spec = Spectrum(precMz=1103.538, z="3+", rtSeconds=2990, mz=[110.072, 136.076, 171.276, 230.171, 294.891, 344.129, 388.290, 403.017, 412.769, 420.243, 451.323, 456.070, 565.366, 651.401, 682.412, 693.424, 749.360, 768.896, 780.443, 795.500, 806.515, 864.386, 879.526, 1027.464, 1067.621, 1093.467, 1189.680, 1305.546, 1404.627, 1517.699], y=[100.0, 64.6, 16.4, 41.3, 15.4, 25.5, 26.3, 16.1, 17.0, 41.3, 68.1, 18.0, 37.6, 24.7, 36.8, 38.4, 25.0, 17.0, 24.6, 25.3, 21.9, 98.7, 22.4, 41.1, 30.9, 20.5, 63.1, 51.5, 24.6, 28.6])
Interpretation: [TMTpro]-DEAEDYYDVIEHPMDFQTIQNK[TMTpro] (prob. 99%)
Modifications: a TMTpro tag on the N-terminus and a TMTpro tag on K22
Monoisotopic mass: 3307.5840 Da
Explained intensity: 62%
Source protein: Tyrosine-protein kinase BAZ1B (Baz1b, Q9Z277)
Taxon: Mus musculus
Observed mass: 3307.592 Da
Residues the ladder does not order: E2-E4, Y7-D8, E11-T18
Annotated peaks:
  110.072 H immonium
  864.386 b(5)
  451.323 y(1)
  136.076 Y immonium
  1305.546 b(8)
  420.243 b(1)
  1027.464 b(6)
  693.424 y(3)
  565.366 y(2)
  1517.699 b(10)
  344.129 internal PMD
  749.360 b(4)
  1404.627 b(9)
  806.515 y(4)
Probably co-isolated: [TMTpro]-TIYISGQVGLDPSSGQLVPGGVVEEAK[TMTpro], 3+, precursor 1103.62. Ions: y(3) 651.401, b(3) 682.412, y(4) 780.443, b(4) 795.500, y(9) 1189.680

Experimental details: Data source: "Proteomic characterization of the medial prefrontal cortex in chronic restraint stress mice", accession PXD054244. The sample originates from Mus musculus. Sample details: material: medial prefrontal cortex. Protease: trypsin. The mass spectrometer used for acquisition was Orbitrap Fusion Lumos.